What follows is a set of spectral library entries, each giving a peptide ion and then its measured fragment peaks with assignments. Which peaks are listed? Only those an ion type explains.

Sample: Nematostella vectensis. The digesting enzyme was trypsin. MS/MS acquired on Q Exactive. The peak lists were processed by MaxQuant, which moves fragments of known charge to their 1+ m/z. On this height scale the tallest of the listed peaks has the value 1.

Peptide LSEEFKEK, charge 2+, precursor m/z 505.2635
120.08,0.10 <Imm-F>
129.10,0.56 <y1-H2O>
130.09,0.13 <y1-NH3>
147.11,0.18 <y1>
173.13,0.36 <a2>
183.11,0.05 <b2-H2O>
201.12,0.25 <b2>
258.14,0.09 <y2-H2O>
276.15,0.05 <y2>
312.16,0.05 <b3-H2O>
346.12,0.05 <int(SEE)>
404.25,0.07 <y3>
551.32,0.12 <y4>
662.35,0.05 <y5-H2O>
680.36,0.16 <y5>
734.38,0.08 <b6>
791.39,0.17 <y6-H2O>
809.40,0.40 <y6>
863.42,0.07 <b7>
896.44,1.00 <y7>
1009.53,0.84 <p>
How sure: 0.99

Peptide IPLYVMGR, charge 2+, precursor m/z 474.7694
70.07,0.26 <Imm-P>
72.08,0.08 <Imm-V>
86.10,1.00 <Imm-L/I>
104.05,0.08 <Imm-M>
136.08,0.05 <Imm-Y>
175.12,0.06 <y1>
183.15,0.17 <a2>
211.14,0.11 <b2>
363.18,0.02 <y3>
374.21,0.02 <int(PLY)>
462.25,0.05 <y4>
625.31,0.19 <y5>
738.40,0.09 <y6>
835.45,0.18 <y7>
How sure: 0.99

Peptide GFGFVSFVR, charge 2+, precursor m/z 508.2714
72.08,0.22 <Imm-V>
120.08,1.00 <Imm-F>
175.12,0.16 <y1>
177.10,0.99 <a2>
205.10,0.33 <b2>
235.11,0.04 <int(SF)>
257.16,0.04 <y2-NH3>
262.12,0.23 <b3>
404.23,0.03 <y3-NH3>
421.26,0.05 <y3>
491.26,0.03 <y4-NH3>
607.36,0.46 <y5>
754.43,0.07 <y6>
811.45,0.52 <y7>
How sure: 0.99

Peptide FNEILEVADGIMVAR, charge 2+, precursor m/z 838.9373
243.13,0.08 <int(EI)>
244.09,0.09 <int(NE)>
245.09,0.09 <b2-NH3>
246.16,0.09 <y2>
262.12,0.26 <b2>
357.18,0.09 <int(NEI)>
374.13,0.05 <b3-NH3>
391.16,0.63 <b3>
457.25,0.18 <y9-H2O(2+)>
476.26,0.23 <y4>
487.22,0.05 <b4-NH3>
504.25,0.30 <b4>
646.37,0.30 <y6>
729.35,0.04 <b6-NH3>
746.37,0.14 <b6>
761.40,0.35 <y7>
832.43,0.90 <y8>
845.44,0.09 <b7>
931.50,0.70 <y9>
1060.54,0.88 <y10>
1173.63,1.00 <y11>
1286.71,0.29 <y12>
How sure: 0.99

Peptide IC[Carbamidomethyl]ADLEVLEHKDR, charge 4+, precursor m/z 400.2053
133.04,0.05 <Imm-C(cam)>
175.12,0.47 <y1>
185.16,0.21 <int(VL-CO)>
201.12,0.20 <int(DL-CO)>
204.08,0.05 <int(C[Carbamidomethyl]A-CO)>
213.16,0.04 <int(VL)>
215.14,0.09 <int(LE-CO)>
229.12,0.09 <int(DL)>
232.07,0.05 <int(C[Carbamidomethyl]A)>
243.13,0.08 <int(LE)>
246.13,0.03 <a2>
274.12,0.23 <b2>
290.15,0.15 <y2>
345.16,0.05 <b3>
347.10,0.44 <int(C[Carbamidomethyl]AD)>
418.24,0.23 <y3>
460.19,0.54 <b4>
513.27,0.05 <y8(2+)>
545.28,0.07 <a5>
555.30,1.00 <y4>
573.27,0.03 <b5>
666.33,0.28 <y5-H2O>
684.34,0.53 <y5>
797.43,0.93 <y6>
896.50,0.61 <y7>
1007.53,0.46 <y8-H2O>
How sure: 0.99

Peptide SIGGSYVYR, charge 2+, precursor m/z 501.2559
136.08,0.04 <Imm-Y>
173.13,0.84 <a2>
175.12,0.04 <y1>
201.12,0.11 <b2>
258.14,0.02 <b3>
338.18,0.02 <y2>
437.25,0.01 <y3>
600.32,0.05 <y4>
687.35,0.02 <y5>
744.37,0.05 <y6>
801.39,1.00 <y7>
How sure: 0.99